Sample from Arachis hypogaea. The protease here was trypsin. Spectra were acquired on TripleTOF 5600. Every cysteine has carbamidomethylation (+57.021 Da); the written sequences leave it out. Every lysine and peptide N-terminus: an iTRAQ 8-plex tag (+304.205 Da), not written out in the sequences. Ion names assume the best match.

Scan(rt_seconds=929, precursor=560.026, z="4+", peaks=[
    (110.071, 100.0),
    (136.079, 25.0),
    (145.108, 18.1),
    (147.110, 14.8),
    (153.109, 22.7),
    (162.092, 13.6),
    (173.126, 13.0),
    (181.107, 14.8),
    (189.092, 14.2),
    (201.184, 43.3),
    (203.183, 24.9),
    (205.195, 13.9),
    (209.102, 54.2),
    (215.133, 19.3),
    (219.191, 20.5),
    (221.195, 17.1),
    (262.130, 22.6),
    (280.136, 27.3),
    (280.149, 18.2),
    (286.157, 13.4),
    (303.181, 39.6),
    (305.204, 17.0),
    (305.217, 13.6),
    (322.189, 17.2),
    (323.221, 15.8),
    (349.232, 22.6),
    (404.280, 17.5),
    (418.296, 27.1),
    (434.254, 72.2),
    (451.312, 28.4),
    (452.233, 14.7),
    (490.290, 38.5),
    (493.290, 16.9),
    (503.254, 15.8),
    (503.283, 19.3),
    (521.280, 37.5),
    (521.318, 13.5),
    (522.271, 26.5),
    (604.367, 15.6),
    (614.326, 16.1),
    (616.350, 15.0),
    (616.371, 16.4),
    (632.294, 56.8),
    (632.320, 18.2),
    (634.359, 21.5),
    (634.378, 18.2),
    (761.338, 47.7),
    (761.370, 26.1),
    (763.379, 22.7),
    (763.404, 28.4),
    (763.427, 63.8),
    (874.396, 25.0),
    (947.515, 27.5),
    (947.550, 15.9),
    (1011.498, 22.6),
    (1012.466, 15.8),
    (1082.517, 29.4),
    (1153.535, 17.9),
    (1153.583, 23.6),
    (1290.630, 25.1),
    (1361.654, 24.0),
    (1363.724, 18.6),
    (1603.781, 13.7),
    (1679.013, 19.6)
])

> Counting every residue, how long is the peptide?
Residues: 17.

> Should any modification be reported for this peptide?
Modifications to report: none.

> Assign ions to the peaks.
110.071: immonium H, 303.181: y2, 322.189: int(IAH), 434.254: b1, 493.290: a2, 503.283: b2-H2O, 521.280: b2, 616.371: b3-H2O, 632.294: y5, 634.378: b3, 761.338: y6, 763.404: b4, 947.550: b6, 1011.498: y8, 1082.517: y9, 1290.630: y11, 1361.654: y12, 1363.724: b10, 1603.781: y14

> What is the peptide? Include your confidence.
ESLEIAHAAHLEAEEQR
Reliability: 0.99